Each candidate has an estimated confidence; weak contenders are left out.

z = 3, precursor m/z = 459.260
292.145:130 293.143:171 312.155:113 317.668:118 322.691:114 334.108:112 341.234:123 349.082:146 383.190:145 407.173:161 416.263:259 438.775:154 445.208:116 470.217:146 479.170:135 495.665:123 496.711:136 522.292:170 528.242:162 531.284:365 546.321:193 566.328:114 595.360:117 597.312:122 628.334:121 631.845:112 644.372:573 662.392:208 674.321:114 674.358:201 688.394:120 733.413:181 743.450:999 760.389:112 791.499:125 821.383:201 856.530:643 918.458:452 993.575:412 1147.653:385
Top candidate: LDPH[Carbamidomethyl]LVLDQLR, probability 55%; alternatively LD[Carbamidomethyl]PHLVLDQLR, probability 15%
Precursor neutral mass: 1374.758 Da
Annotation, taking the likeliest candidate: 322.691 y5++ | 416.263 y3 | 531.284 y4 | 631.845 y10++ | 644.372 y5 | 743.450 y6 | 856.530 y7 | 1147.653 y9

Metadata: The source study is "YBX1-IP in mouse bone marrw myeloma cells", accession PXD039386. The specimen is from Mus musculus. Experimental condition: material: bone marrow myeloma cells; treatment: immunoprecipitation with anti-YBX1 antibody; extract: YBX1 immunoprecipitate, in-gel trypsin digest. The protease used was trypsin. Instrument and fragmentation method: Q Exactive HF, CID.